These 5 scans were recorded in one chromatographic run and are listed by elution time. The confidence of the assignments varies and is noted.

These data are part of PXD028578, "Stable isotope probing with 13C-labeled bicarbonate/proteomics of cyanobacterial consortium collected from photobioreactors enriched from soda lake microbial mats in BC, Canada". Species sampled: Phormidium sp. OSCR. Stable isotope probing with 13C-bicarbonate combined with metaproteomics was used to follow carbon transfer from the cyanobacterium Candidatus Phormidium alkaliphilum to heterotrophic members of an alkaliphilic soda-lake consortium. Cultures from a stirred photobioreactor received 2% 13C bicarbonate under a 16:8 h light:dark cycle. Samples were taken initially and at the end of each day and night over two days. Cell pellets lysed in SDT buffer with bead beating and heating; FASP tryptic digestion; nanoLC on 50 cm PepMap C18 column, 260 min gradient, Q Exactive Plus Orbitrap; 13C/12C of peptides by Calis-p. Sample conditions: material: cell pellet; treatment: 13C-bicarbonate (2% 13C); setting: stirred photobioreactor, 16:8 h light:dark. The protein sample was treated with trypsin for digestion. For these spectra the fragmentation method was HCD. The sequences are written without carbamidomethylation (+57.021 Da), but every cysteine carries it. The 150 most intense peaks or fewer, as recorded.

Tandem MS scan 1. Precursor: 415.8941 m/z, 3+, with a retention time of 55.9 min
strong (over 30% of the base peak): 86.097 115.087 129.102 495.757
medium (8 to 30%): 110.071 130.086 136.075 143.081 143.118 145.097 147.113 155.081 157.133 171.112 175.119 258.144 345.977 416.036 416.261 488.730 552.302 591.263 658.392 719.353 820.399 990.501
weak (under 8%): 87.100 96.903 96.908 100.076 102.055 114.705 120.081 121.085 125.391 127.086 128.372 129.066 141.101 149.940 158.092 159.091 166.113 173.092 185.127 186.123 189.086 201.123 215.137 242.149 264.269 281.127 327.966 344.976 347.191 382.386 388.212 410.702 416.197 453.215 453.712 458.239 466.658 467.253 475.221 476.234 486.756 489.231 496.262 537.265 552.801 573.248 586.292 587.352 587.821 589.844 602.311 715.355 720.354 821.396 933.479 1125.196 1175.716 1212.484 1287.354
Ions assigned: 147.11 -> y1+ +K, 347.19 -> y3+ +AE, 476.23 -> y4+ +E, 591.26 -> y5+ +D, 719.35 -> y6+ +K, 820.40 -> y7+ +T, 410.70 -> y7++, 933.48 -> y8+ +L, 467.25 -> y8++, 990.50 -> y9+ +G, 495.76 -> y9++, 552.30 -> y10++ +L, 587.82 -> y11++ +A, 143.08 -> b2+ +AA, 129.10 -> y1-H2O+, 130.09 -> y1-NH3+, 258.14 -> y2-H2O+, 573.25 -> y5-H2O+, 458.24 -> y8-H2O++, 486.76 -> y9-H2O++, 115.09 -> a2+, 143.12 -> internal LG-CO, 157.13 -> internal AL-CO, 171.11 -> internal LG, 185.13 -> internal AL, 215.14 -> internal LT, 242.15 -> internal ALG, 86.10 -> imm. L/I, 102.06 -> imm. E, 87.10 -> imm. L/I isotope, 496.26 -> y9++ isotope, 552.80 -> y10++ isotope, 720.35 -> y6+ isotope, 821.40 -> y7+ isotope
Sequence: AALGLTKDEAEK
ID confidence: very high
Molecular formula: C53H92N14O20
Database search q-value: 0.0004
Order not fixed by the main ion series: A10-E11

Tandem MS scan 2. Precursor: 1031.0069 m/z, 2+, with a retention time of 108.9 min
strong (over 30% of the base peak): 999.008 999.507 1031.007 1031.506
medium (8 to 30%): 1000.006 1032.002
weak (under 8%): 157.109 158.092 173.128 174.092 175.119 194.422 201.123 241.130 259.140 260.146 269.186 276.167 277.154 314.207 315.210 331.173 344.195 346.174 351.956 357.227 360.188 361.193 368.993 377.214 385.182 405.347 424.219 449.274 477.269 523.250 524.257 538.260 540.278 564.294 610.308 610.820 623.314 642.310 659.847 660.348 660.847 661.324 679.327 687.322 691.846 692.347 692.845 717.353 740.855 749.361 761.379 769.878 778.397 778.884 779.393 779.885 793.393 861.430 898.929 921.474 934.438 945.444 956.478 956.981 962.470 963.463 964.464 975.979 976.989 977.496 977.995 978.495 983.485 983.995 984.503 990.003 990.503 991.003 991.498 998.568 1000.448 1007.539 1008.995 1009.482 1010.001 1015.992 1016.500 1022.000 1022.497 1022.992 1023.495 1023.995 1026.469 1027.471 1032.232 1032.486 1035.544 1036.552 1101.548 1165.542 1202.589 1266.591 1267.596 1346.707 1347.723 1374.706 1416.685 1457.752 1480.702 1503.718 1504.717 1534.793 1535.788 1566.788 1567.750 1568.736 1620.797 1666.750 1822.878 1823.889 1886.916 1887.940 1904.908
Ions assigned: 175.12 -> y1+ +R, 276.17 -> y2+ +T, 377.21 -> y3+ +T, 540.28 -> y4+ +Y, 687.32 -> y5+ +M[+15.9949], 691.85 -> y12++, 749.36 -> y13++ +D, 201.12 -> b2+ +SL, 314.21 -> b3+ +L, 477.27 -> b4+ +Y, 564.29 -> b5+ +S, 679.33 -> b6+ +D, 1374.71 -> b13+, 761.38 -> b14++ +M[+15.9949], 1886.92 -> b17+ +YTT, 157.11 -> y1-H2O+, 158.09 -> y1-NH3+, 259.14 -> y2-NH3+, 360.19 -> y3-NH3+, 523.25 -> y4-NH3+, 623.31 -> y5-CH4SO+, 659.85 -> y12-CH4SO++, 1480.70 -> y13-NH3+, 740.86 -> y13-NH3++, 661.32 -> b6-H2O+, 1503.72 -> b14-H2O+, 1620.80 -> b15-CH4SO+, 173.13 -> a2+, 449.27 -> a4+, 1346.71 -> a13+, 999.01 -> parent-CH4SO++, 1022.00 -> parent-H2O++, 1031.01 -> parent++, 260.15 -> y2-NH3+ isotope, 315.21 -> b3+ isotope, 660.35 -> y12-CH4SO++ isotope, 660.85 -> y12-CH4SO++ 2nd isotope, 692.35 -> y12++ isotope, 692.85 -> y12++ 2nd isotope, 999.51 -> parent-CH4SO++ isotope, 1000.01 -> parent-CH4SO++ 2nd isotope, 1022.50 -> parent-H2O++ isotope, 1022.99 -> parent-H2O++ 2nd isotope, 1023.50 -> parent-H2O++ 3rd isotope, 1031.51 -> parent++ isotope, 1032.00 -> parent++ 2nd isotope, 1504.72 -> b14-H2O+ isotope
Sequence: SLLYSDITRPGGNM[+15.9949]YTTR
ID confidence: low

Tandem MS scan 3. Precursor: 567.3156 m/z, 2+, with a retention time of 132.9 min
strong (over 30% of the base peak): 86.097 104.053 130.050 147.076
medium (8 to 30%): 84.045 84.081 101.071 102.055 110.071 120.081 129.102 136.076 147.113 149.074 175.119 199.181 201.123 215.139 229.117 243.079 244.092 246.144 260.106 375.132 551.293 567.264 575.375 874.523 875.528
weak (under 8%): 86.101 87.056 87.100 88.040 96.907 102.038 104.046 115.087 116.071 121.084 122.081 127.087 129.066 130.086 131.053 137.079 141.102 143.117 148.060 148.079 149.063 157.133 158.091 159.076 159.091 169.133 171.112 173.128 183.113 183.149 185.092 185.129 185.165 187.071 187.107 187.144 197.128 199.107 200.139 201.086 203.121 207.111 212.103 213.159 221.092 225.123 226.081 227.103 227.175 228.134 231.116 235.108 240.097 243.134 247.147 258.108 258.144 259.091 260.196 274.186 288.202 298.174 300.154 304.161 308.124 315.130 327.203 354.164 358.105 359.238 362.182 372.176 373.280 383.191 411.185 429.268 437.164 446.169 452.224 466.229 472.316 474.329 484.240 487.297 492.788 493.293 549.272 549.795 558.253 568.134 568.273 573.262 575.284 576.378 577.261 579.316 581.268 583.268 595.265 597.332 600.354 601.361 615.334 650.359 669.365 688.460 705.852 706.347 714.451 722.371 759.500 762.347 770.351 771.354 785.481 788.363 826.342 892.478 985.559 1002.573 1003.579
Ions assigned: 147.11 -> y1+ +K, 260.20 -> y2+ +I, 373.28 -> y3+ +L, 474.33 -> y4+ +T, 575.38 -> y5+ +T, 688.46 -> y6+ +I, 759.50 -> y7+ +A, 874.52 -> y8+ +D, 1002.57 -> y9+ +Q, 260.11 -> b2+ +MQ, 375.13 -> b3+ +D, 446.17 -> b4+ +A, 129.10 -> y1-H2O+, 130.09 -> y1-NH3+, 985.56 -> y9-NH3+, 492.79 -> y9-H2O++, 243.08 -> b2-NH3+, 358.11 -> b3-NH3+, 300.15 -> internal DAI, 315.13 -> internal QDA, 429.27 -> internal ITTL, 84.05 -> imm. Q-NH3, 84.08 -> imm. K-NH3, 86.10 -> imm. L/I, 88.04 -> imm. D, 101.07 -> imm. Q, 104.05 -> imm. M, 87.10 -> imm. L/I isotope, 493.29 -> y9-H2O++ isotope, 576.38 -> y5+ isotope, 875.53 -> y8+ isotope, 1003.58 -> y9+ isotope
Sequence: MQDAITTLIK
ID confidence: very high
Molecular formula: C49H88N12O16S
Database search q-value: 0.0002
Order not fixed by the main ion series: none

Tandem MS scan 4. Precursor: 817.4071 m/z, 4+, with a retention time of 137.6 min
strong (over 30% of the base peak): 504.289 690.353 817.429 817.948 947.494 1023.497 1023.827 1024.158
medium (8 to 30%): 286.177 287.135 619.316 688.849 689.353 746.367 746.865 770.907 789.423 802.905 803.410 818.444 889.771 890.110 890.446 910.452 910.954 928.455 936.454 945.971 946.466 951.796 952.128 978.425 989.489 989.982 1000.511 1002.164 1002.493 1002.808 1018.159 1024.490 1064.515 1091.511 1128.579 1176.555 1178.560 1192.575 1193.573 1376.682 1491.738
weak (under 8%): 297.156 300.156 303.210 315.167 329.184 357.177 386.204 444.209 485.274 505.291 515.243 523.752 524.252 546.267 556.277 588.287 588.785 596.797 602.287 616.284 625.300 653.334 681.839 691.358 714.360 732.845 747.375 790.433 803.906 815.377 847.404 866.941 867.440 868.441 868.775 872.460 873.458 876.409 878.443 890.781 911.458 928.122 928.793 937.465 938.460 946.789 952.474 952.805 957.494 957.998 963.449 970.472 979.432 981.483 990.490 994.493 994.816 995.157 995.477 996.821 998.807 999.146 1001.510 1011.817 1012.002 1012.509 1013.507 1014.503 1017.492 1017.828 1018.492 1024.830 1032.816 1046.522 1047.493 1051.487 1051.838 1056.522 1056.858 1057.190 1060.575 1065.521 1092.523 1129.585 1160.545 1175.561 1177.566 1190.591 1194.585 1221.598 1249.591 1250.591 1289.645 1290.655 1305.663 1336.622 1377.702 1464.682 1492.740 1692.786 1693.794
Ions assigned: 303.21 -> y2+ +KR, 504.29 -> y4+ +SN, 619.32 -> y5+ +D, 690.35 -> y6+ +A, 789.42 -> y7+ +V, 936.45 -> y8+ +M[+15.9949], 1064.52 -> y9+ +Q, 1192.58 -> y10+ +Q, 596.80 -> y10++, 1305.66 -> y11+ +L, 653.33 -> y11++, 1491.74 -> y13+ +DA, 746.37 -> y13++, 802.91 -> y14++ +L, 866.94 -> y15++ +Q, 910.45 -> y16++ +S, 989.49 -> y18++ +SA, 889.77 -> y24+++, 928.12 -> y25+++ +D, 951.80 -> y26+++ +A, 994.49 -> y27+++ +Q, 1023.50 -> y28+++ +S, 1056.52 -> y29+++ +V, 286.18 -> b3+ +VVS, 485.27 -> b5+ +QA, 1013.51 -> b10+, 1176.56 -> b11+ +Y, 588.79 -> b11++, 1289.65 -> b12+ +L, 1376.68 -> b13+ +S, 688.85 -> b13++, 945.97 -> b18++, 981.48 -> b19++ +A, 602.29 -> y5-NH3+, 386.20 -> y7-H2O++, 872.46 -> y8-CH4SO+, 1046.52 -> y9-H2O+, 1047.49 -> y9-NH3+, 523.75 -> y9-H2O++, 524.25 -> y9-NH3++, 1128.58 -> y10-CH4SO+, 1175.56 -> y10-NH3+, 588.29 -> y10-NH3++, 770.91 -> y14-CH4SO++, 957.49 -> y18-CH4SO++, 995.48 -> b10-H2O+, 287.14 -> internal SQA, 297.16 -> internal VSQ-H2O, 300.16 -> internal LDA, 315.17 -> internal VSQ, 329.18 -> internal SQL, 357.18 -> internal QLD, 444.21 -> internal SQLD, 505.29 -> y4+ isotope, 689.35 -> b13++ isotope, 691.36 -> y6+ isotope, 746.87 -> y13++ isotope, 790.43 -> y7+ isotope, 803.41 -> y14++ isotope, 803.91 -> y14++ 2nd isotope, 867.44 -> y15++ isotope, 873.46 -> y8-CH4SO+ isotope, 890.11 -> y24+++ isotope, 890.45 -> y24+++ 2nd isotope, 890.78 -> y24+++ 3rd isotope, 910.95 -> y16++ isotope, 911.46 -> y16++ 2nd isotope, 937.47 -> y8+ isotope, 946.47 -> b18++ isotope, 952.13 -> y26+++ isotope, 958.00 -> y18-CH4SO++ isotope, 989.98 -> y18++ isotope, 990.49 -> y18++ 2nd isotope, 1014.50 -> b10+ isotope, 1023.83 -> y28+++ isotope, 1024.16 -> y28+++ 2nd isotope, 1024.49 -> y28+++ 3rd isotope, 1056.86 -> y29+++ isotope, 1057.19 -> y29+++ 2nd isotope, 1065.52 -> y9+ isotope, 1129.59 -> y10-CH4SO+ isotope, 1177.57 -> b11+ isotope, 1178.56 -> b11+ 2nd isotope, 1193.57 -> y10+ isotope, 1194.59 -> y10+ 2nd isotope, 1290.66 -> b12+ isotope, 1492.74 -> y13+ isotope
Sequence: VVSQADARGEYLSASQLDALQQM[+15.9949]VADSNKR
ID confidence: very high
Molecular formula: C135H224N42O50S
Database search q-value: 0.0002
Order not fixed by the main ion series: A7-E10, S27-N28, K29-R30

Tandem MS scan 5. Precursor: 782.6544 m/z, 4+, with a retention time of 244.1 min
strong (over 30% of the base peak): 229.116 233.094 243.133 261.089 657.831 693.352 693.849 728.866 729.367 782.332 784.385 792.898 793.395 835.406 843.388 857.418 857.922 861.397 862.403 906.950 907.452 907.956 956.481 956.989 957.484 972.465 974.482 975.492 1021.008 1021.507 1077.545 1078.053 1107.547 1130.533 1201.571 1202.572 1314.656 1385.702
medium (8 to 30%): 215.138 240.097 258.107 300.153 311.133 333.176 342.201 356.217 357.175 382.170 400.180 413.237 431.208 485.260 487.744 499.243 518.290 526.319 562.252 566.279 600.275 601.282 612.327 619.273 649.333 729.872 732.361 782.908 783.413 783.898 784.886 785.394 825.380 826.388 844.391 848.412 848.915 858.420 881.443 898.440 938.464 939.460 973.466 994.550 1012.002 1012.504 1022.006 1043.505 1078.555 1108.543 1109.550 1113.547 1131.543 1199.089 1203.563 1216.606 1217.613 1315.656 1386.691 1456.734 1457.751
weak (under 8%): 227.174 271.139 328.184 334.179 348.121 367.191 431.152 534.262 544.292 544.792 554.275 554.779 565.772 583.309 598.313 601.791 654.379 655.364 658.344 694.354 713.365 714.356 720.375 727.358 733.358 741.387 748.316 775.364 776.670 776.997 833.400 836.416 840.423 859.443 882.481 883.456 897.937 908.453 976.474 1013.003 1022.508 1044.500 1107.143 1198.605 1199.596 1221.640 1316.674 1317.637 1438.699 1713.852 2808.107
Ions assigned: 333.18 -> y3+ +GEK, 518.29 -> y5+ +GK, 649.33 -> y6+ +M, 835.41 -> y7+ +W, 972.47 -> y8+ +H, 1043.51 -> y9+ +A, 1130.53 -> y10+ +S, 565.77 -> y10++, 1201.57 -> y11+ +A, 1314.66 -> y12+ +I, 657.83 -> y12++, 1385.70 -> y13+ +A, 693.35 -> y13++, 1456.73 -> y14+ +A, 728.87 -> y14++, 792.90 -> y15++ +Q, 857.42 -> y16++ +E, 906.95 -> y17++ +V, 956.48 -> y18++ +V, 1021.01 -> y19++ +E, 1077.55 -> y20++ +I, 1198.61 -> y22++ +EI, 261.09 -> b2+ +ME, 348.12 -> b3+ +S, 562.25 -> b5+ +TL, 619.27 -> b6+ +G, 732.36 -> b7+ +L, 861.40 -> b8+ +E, 974.48 -> b9+ +I, 1216.61 -> b11+ +IE, 784.39 -> y15-NH3++, 848.41 -> y16-H2O++, 898.44 -> y17-NH3++, 1012.00 -> y19-H2O++, 1012.50 -> y19-NH3++, 431.15 -> b4-H2O+, 843.39 -> b8-H2O+, 233.09 -> a2+, 833.40 -> a8+, 215.14 -> internal TL, 227.17 -> internal II, 229.12 -> internal EV, 240.10 -> internal EQ-H2O, 243.13 -> internal LE, 258.11 -> internal EQ, 271.14 -> internal QAA, 300.15 -> internal GLE, 328.18 -> internal EVV, 342.20 -> internal IEV, 356.22 -> internal LEI, 357.18 -> internal VEQ, 400.18 -> internal EQAA, 413.24 -> internal LGLE, 485.26 -> internal EIIE, 334.18 -> y3+ isotope, 693.85 -> y13++ isotope, 694.35 -> y13++ 2nd isotope, 729.37 -> y14++ isotope, 729.87 -> y14++ 2nd isotope, 733.36 -> b7+ isotope, 784.89 -> y15-NH3++ isotope, 785.39 -> y15-NH3++ 2nd isotope, 793.40 -> y15++ isotope, 836.42 -> y7+ isotope, 844.39 -> b8-H2O+ isotope, 848.92 -> y16-H2O++ isotope, 857.92 -> y16++ isotope, 858.42 -> y16++ 2nd isotope, 862.40 -> b8+ isotope, 907.45 -> y17++ isotope, 907.96 -> y17++ 2nd isotope, 908.45 -> y17++ 3rd isotope, 956.99 -> y18++ isotope, 957.48 -> y18++ 2nd isotope, 973.47 -> y8+ isotope, 975.49 -> b9+ isotope, 1013.00 -> y19-NH3++ isotope, 1021.51 -> y19++ isotope, 1022.01 -> y19++ 2nd isotope, 1022.51 -> y19++ 3rd isotope, 1044.50 -> y9+ isotope, 1078.05 -> y20++ isotope, 1078.56 -> y20++ 2nd isotope, 1131.54 -> y10+ isotope, 1202.57 -> y11+ isotope, 1217.61 -> b11+ isotope, 1315.66 -> y12+ isotope
Sequence: MESTLGLEIIEVVEQAAIASAHWMGKGEK
ID confidence: very high
Molecular formula: C137H223N35O44S2
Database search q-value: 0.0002
Order not fixed by the main ion series: M1-E2, T4-L5, G25-K26, G27-K29